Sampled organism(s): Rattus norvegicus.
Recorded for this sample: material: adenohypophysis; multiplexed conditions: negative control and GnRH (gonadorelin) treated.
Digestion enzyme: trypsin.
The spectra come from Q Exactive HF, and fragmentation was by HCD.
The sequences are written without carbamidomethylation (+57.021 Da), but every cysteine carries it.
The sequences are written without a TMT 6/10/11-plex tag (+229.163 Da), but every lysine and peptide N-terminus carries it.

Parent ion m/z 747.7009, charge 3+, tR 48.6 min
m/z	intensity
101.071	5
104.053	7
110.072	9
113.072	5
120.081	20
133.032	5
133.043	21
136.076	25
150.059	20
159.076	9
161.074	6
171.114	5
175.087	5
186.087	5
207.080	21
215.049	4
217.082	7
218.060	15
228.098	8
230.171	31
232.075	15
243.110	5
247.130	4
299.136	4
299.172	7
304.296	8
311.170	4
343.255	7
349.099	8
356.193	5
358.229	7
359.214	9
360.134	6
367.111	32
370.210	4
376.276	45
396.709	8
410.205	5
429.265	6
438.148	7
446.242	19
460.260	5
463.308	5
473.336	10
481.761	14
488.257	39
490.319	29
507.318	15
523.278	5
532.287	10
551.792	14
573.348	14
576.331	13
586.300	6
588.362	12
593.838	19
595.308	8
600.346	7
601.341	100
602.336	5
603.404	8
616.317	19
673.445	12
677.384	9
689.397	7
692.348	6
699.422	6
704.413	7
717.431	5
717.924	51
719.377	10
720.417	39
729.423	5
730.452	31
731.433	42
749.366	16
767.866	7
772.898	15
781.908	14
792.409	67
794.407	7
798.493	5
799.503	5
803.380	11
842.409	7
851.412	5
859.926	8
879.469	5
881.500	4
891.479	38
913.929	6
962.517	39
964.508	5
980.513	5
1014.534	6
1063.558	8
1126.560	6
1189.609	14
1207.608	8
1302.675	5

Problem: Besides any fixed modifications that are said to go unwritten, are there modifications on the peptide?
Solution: No modification to report.

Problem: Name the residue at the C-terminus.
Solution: Residue: methionine (M).

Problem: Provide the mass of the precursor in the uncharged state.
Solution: 2240.081 Da, obtained as 3 × (m/z − 1.00728).

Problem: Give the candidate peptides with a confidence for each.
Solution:
* QAFTDVATGSLGQGLGAACGM	0.99

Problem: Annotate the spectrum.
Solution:
101.071 imm(Q)
104.053 imm(M)
120.081 imm(F)
133.043 imm(C(cam))
150.059 y1+
207.080 y2+
230.171 intact tag
243.110 internal GQG
299.172 internal LGQ
349.099 y3-H2O+
356.193 internal LGQG
358.229 b1+
360.134 internal GAAC
367.111 y3+
429.265 b2+
438.148 y4+
576.331 b3+
677.384 b4+
792.409 b5+
891.479 b6+
962.517 b7+
1063.558 b8+
1189.609 b10-H2O+
1207.608 b10+
1302.675 b11-H2O+

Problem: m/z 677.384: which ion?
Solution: The annotation at m/z 677.384 is b4+, which stands for the first 4 residues (QAFT), charge 1+.

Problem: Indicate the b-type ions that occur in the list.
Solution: b1, b2, b3, b4, b5, b6, b7, b8 and b10.